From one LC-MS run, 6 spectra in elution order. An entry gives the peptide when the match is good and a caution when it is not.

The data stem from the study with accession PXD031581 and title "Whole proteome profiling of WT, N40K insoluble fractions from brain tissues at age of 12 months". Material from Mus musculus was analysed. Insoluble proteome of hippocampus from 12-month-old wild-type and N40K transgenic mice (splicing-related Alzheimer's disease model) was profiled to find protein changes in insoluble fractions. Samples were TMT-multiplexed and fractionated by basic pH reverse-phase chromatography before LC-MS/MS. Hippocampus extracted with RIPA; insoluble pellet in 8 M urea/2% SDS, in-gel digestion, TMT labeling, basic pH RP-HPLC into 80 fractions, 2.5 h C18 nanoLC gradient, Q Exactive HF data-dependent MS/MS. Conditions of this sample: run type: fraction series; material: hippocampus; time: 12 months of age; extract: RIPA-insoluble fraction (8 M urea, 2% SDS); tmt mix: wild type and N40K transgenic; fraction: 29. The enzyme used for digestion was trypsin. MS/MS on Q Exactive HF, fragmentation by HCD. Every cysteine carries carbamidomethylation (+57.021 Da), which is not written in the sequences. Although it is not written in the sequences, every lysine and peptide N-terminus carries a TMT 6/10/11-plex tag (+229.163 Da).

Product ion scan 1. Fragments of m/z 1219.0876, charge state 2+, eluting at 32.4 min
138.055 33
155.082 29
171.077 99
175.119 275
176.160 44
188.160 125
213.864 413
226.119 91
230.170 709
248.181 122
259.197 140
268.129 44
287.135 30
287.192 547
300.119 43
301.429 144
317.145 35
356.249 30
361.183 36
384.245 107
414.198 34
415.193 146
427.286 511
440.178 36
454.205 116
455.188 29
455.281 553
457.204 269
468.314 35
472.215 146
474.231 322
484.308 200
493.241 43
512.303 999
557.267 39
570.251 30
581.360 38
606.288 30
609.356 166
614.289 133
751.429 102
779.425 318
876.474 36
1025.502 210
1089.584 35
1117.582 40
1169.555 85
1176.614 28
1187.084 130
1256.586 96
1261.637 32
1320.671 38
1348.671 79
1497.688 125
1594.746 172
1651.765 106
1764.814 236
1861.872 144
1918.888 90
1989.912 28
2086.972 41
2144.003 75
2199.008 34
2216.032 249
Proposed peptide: GPAGPP[+15.9949]GPP[+15.9949]GASGSP[+15.9949]GLQGM[+15.9949]P[+15.9949]GER, more likely than not, 70%
Marked peaks: internal-GP (155.08), internal-P[+15.9949]G (171.08), y1 (175.12), internal-PAG (226.12), intact tag (230.17), a1 (259.20), internal-GPP[+15.9949] (268.13), y2-NH3 (287.14), b1 (287.19), internal-P[+15.9949]GE (300.12), a2 (356.25), y3 (361.18), b2 (384.25), a3 (427.29), b3 (455.28), y4-NH3 (457.20), y4 (474.23), a4 (484.31), internal-PAGPP[+15.9949]G (493.24), b4 (512.30), y5-CH4SO (557.27), a5 (581.36), b5 (609.36), y6-CH4SO (614.29), a7 (751.43), b7 (779.43), b8 (876.47), y10-CH4SO (1025.50), a11 (1089.58), b11 (1117.58), y12-CH4SO (1169.56), precursor-CH4SO 2+ (1187.08), y13-CH4SO (1256.59), b13 (1261.64), a14 (1320.67), b14 (1348.67), y16-CH4SO (1497.69), y17-CH4SO (1594.75), y18-CH4SO (1651.77), y19-CH4SO (1764.81), y20-CH4SO (1861.87), y21-CH4SO (1918.89), y23-CH4SO (2086.97)

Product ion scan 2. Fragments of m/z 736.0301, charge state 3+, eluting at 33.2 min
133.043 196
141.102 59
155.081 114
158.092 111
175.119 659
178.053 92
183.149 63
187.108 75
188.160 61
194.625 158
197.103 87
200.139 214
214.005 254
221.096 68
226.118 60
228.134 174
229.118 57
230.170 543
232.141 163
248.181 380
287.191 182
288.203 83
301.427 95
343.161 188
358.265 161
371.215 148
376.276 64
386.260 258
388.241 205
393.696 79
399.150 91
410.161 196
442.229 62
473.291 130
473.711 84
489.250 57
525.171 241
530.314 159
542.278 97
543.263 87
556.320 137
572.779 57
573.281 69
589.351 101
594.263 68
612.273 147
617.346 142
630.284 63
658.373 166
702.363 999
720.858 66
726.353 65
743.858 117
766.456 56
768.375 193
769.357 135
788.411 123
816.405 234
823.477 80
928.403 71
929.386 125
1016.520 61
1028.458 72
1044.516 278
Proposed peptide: VSGSCNIDVVCPEGDGRR, highly likely, 90%
Molecular formula: C85[13C]4H149N28[15N]O32S2
Cleavages seen: 7 of 17
Cleavage: one end was not made by the enzyme
Marked peaks: immonium C(cam) (133.04), y1-NH3 (158.09), y1 (175.12), y3 2+ (194.63), intact tag (230.17), internal-NID (343.16), y3-NH3 (371.22), y3 (388.24), y7 2+ (393.70), internal-PEGD (399.15), internal-NIDV (442.23), b3 (473.29), y8 2+ (473.71), y5-H2O (542.28), y5-NH3 (543.26), y10 2+ (572.78), y10 2+ M+1 (573.28), internal-PEGDGR (612.27), y13 2+ (743.86), y7-H2O (768.38), y7-NH3 (769.36), y8-H2O (928.40), y8-NH3 (929.39), y9-NH3 (1028.46)

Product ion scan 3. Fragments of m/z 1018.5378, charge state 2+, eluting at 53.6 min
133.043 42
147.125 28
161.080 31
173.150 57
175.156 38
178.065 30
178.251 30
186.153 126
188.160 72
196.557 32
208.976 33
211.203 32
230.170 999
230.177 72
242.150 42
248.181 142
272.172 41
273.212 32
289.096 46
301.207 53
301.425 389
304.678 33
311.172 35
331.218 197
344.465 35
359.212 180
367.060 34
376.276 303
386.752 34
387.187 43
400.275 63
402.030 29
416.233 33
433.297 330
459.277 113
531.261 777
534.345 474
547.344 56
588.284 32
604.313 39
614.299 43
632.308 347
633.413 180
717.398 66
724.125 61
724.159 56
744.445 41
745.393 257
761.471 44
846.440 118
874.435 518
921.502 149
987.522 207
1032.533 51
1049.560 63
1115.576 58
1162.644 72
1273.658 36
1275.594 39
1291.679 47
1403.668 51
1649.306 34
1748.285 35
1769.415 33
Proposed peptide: EGDTIELQCQVTGK, almost certain, 99%
Molecular formula: C80[13C]8H148N20[15N]2O30S
Cleavages seen: 13 of 13
Marked peaks: immonium C(cam) (133.04), intact tag (230.17), internal-LQ (242.15), internal-QC (289.10), a1 (331.22), b1 (359.21), y1 (376.28), internal-GDTI (387.19), b2 (416.23), y2 (433.30), b3 (531.26), y3 (534.35), a4 (604.31), b4-H2O (614.30), b4 (632.31), y4 (633.41), a5 (717.40), y5-NH3 (744.45), b5 (745.39), y5 (761.47), a6 (846.44), b6 (874.44), y6 (921.50), b7 (987.52), y7-NH3 (1032.53), y7 (1049.56), b8 (1115.58), y8 (1162.64), y9 (1291.68), b10 (1403.67)

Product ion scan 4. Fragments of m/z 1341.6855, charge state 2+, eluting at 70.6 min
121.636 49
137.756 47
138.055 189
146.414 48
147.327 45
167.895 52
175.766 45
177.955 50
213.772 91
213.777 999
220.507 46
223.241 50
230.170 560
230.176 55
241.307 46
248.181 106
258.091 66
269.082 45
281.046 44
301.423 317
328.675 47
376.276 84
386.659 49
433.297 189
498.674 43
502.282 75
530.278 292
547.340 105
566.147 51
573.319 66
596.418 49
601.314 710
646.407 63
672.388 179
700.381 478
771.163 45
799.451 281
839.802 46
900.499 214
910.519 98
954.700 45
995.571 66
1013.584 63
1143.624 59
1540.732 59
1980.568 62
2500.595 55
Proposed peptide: GGGEAVVTLEPCEGADTYVNGK as its M+1 isotope, almost certain, 99%
Molecular formula: C109[13C]8H187N27[15N]2O40S
Cleavages seen: 11 of 21
Marked peaks: intact tag (230.17), internal-PC (258.09), y1 (376.28), y2 (433.30), a4 (502.28), b4 (530.28), y3 (547.34), a5 (573.32), b5 (601.31), y4 (646.41), a6 (672.39), b6 (700.38), b7 (799.45), b8 (900.50), y6 (910.52), b9-H2O (995.57), b9 (1013.58)

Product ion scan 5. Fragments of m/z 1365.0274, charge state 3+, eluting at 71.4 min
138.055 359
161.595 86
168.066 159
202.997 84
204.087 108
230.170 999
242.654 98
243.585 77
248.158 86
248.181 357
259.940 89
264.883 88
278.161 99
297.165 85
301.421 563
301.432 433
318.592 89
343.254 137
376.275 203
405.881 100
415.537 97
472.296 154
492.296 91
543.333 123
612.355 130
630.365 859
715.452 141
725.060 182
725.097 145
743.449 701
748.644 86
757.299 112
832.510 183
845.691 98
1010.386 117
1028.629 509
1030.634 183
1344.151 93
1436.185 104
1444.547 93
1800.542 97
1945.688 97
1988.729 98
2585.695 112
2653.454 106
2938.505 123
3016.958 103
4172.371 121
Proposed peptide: LEASIPEEGSQEPAHPALCSQAGSEEQPVGGTLQK as its M+3 isotope, about even, 55%
Marked peaks: intact tag (230.17), b1 (343.25), y1 (376.28), b2 (472.30), b3 (543.33), b4-H2O (612.36), b4 (630.37), a5 (715.45), b5 (743.45), y6 (832.51), y8 (1028.63)

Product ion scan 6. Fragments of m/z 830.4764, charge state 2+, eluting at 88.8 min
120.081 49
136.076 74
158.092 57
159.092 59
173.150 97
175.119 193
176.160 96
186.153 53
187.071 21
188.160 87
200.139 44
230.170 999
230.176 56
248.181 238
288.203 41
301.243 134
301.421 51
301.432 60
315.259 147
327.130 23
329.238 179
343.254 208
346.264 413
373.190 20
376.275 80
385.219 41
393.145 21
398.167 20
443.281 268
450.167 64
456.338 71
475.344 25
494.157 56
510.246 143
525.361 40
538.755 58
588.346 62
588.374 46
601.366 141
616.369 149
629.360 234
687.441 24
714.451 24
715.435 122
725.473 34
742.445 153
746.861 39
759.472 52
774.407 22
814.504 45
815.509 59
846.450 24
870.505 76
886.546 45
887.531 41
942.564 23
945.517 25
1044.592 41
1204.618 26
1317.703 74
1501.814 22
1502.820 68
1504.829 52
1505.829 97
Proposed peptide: LLCVVAGESVNIR as its M+1 isotope, almost certain, 99%
Molecular formula: C69[13C]4H128N19[15N]O21S
Cleavages seen: 10 of 12
Marked peaks: y1-NH3 (158.09), y1 (175.12), intact tag (230.17), y2 (288.20), a1 (315.26), b1 (343.25), internal-LCV (373.19), y3-NH3 (385.22), b2 (456.34), y5 (588.35), a3 (588.37), b3 (616.37), a4 (687.44), b4 (715.44), y7 (774.41), b5 (814.50), b5 M+1 (815.51), b7 (942.56)